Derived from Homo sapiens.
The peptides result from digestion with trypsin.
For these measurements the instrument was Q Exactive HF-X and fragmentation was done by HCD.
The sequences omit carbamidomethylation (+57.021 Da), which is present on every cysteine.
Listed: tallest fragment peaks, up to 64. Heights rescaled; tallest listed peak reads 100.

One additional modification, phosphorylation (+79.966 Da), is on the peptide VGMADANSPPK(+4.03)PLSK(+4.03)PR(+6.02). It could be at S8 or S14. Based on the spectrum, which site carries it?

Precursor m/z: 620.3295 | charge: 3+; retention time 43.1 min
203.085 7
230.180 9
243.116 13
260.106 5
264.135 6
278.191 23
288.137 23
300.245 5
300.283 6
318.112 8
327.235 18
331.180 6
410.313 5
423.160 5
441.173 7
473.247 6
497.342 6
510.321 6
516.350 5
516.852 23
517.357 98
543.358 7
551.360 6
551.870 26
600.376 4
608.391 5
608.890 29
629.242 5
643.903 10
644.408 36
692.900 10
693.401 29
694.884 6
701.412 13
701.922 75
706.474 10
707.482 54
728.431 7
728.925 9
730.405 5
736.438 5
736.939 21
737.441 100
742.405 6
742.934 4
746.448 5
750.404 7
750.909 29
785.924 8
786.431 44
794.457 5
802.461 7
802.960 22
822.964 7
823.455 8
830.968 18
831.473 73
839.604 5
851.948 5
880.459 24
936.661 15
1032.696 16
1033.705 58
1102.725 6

Site = S8; peptide = VGMADANS(+79.97)PPK(+4.03)PLSK(+4.03)PR(+6.02). The ions y9 2+ at 517.357, y6 at 707.482 and y9 at 1033.705 fit S8 and not S14.

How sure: 0.99
Marked peaks:
* 278.19 = y2
* 410.31 = y3
* 497.34 = y4
* 707.48 = y6
* 839.60 = y7
* 936.66 = y8
* 1033.71 = y9
* 517.36 = y9 2+
* 693.40 = y12 2+
* 750.91 = y13 2+
* 786.43 = y14 2+
* 851.95 = y15 2+
* 880.46 = y16 2+
* 288.14 = b3
* 1102.73 = y10-H3PO4
* 551.87 = y10-H3PO4 2+
* 608.89 = y11-H3PO4 2+
* 644.41 = y12-H3PO4 2+
* 701.92 = y13-H3PO4 2+
* 737.44 = y14-H3PO4 2+
* 802.96 = y15-H3PO4 2+
* 831.47 = y16-H3PO4 2+
* 742.41 = b15-H3PO4 2+
* 203.09 = internal MA
* 230.18 = internal PK(+4.03)
* 260.11 = internal GMA
* 318.11 = internal MAD
* 327.24 = internal PPK(+4.03)